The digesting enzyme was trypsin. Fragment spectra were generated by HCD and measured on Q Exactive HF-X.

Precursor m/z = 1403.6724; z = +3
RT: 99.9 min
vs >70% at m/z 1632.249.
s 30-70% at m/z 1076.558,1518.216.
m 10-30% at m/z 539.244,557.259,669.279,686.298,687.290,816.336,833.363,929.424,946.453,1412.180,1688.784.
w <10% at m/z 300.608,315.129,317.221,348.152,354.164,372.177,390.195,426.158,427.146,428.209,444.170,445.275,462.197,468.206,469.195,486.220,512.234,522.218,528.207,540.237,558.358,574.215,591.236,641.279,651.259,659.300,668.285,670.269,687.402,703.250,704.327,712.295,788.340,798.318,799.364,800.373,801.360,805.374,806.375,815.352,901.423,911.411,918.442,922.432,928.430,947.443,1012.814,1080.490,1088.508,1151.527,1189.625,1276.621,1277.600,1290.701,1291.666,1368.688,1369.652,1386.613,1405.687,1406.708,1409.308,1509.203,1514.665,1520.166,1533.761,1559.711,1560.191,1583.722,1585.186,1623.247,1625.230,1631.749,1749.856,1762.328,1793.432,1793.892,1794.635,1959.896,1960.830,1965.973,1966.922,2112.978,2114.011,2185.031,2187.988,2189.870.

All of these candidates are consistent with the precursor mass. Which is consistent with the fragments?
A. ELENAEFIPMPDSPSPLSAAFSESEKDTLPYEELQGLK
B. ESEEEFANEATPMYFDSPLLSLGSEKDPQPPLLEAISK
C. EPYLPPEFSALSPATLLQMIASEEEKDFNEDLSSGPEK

Selected: A, ELENAEFIPMPDSPSPLSAAFSESEKDTLPYEELQGLK. Counting the matched b and y ions gives 21 for A, 0 for B and 0 for C.

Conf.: very strong, 99%
Ions assigned: 315.13 -> int(ENA); 317.22 -> y3; 348.15 -> int(AEF); 354.16 -> b3-H2O; 372.18 -> b3; 444.17 -> int(ENAE); 445.28 -> y4; 462.20 -> int(NAEF); 468.21 -> b4-H2O; 469.20 -> b4-NH3; 486.22 -> b4; 528.21 -> int(PMPDS); 539.24 -> b5-H2O; 540.24 -> b5-NH3; 557.26 -> b5; 558.36 -> y5; 668.29 -> b6-H2O; 669.28 -> b6-NH3; 686.30 -> b6; 687.40 -> y6; 805.37 -> a7; 806.38 -> a7 13C; 815.35 -> b7-H2O; 816.34 -> b7-NH3; 833.36 -> b7; 928.43 -> b8-H2O; 929.42 -> b8-NH3; 946.45 -> b8; 1076.56 -> y9; 1189.63 -> y10; 1276.62 -> y23(2+); 1290.70 -> y11; 1368.69 -> y25(2+); 1386.61 -> b12; 1412.18 -> y26(2+); 1518.22 -> y28(2+); 1688.78 -> b31-NH3(2+); 1749.86 -> y15; 1762.33 -> y32(2+); 1965.97 -> y17; 1966.92 -> b36-NH3(2+)